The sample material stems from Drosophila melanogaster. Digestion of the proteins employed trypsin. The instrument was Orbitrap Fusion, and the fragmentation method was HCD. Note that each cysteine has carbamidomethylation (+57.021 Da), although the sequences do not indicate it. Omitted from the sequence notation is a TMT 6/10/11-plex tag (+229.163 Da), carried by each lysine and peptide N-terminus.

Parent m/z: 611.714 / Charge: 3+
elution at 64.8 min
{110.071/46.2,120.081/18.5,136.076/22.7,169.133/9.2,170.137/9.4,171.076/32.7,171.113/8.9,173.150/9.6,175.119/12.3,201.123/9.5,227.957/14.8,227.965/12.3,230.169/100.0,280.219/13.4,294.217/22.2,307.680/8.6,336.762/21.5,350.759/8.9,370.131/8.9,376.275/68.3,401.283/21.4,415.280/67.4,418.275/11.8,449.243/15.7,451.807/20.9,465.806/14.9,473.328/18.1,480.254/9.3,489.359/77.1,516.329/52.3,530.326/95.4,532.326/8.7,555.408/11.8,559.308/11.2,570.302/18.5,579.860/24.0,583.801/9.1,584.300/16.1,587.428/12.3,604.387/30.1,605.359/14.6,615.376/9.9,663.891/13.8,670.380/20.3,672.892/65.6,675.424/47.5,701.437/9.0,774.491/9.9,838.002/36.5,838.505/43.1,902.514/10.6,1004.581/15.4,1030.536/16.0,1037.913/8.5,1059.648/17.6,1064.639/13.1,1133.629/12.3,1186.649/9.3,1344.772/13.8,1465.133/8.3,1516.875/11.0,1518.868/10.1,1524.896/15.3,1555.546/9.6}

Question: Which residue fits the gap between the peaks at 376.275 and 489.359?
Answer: The separation is 113.084, consistent with leucine or isoleucine (L/I) at residue mass 113.084.

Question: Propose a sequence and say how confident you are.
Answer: KIETEVADLK
How sure: 0.99

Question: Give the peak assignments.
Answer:
- 171.113: VA internal
- 230.169: tag ion
- 294.217: b_1^2
- 350.759: b_2^2
- 376.275: y_1
- 415.280: b_3^2
- 465.806: b_4^2
- 489.359: y_2
- 530.326: b_5^2
- 579.860: b_6^2
- 587.428: b_1
- 604.387: y_3
- 615.376: b_7^2
- 663.891: b_8-H2O^2
- 672.892: b_8^2
- 675.424: y_4
- 774.491: y_5
- 1004.581: y_7
- 1059.648: b_5
- 1133.629: y_8
- 1344.772: b_8

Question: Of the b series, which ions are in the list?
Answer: b1, b2, b3, b4, b5, b6, b7 and b8.

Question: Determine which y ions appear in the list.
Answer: y1, y2, y3, y4, y5, y7 and y8.